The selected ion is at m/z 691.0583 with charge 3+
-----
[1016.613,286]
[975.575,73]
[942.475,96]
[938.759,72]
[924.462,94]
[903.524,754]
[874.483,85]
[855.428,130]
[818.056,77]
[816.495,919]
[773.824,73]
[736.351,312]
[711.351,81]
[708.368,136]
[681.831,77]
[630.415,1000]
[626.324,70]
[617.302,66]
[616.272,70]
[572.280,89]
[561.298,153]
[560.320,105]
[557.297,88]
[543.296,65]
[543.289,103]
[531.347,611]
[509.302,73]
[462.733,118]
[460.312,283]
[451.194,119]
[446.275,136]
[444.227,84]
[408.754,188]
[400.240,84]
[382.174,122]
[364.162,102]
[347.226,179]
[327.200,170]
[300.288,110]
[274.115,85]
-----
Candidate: AAIAFSFFSILSWVALTVK, probability 0.99
Mods: none; Molecular formula: C103H155N21O24; Mass error: -1.1 ppm; Bond coverage: 12 of 18; Protein's organism: Rattus norvegicus; Precursor neutral mass: 2070.153 Da
What each peak is: y3 (347.23), y4 (460.31), y5 (531.35), y6 (630.42), y7 (816.50), y7^2 (408.75), y8 (903.52), y9 (1016.61), b4 (327.20), b6 (561.30), b7 (708.37), b8 (855.43), b9 (942.48), y7-17^2 (400.24), b6-18 (543.30), b9-18 (924.46), SW internal (274.12), FSF-18 internal (364.16), FSF internal (382.17)

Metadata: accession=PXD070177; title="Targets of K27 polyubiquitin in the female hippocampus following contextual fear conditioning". Taxonomy: Rattus norvegicus. Experimental condition: strain: Sprague-Dawley; material: dorsal hippocampus CA1; extract: K27 polyubiquitin immunoprecipitation; sex: female. Digested with trypsin. The peptides were measured on Bruker Daltonics timsTOF series.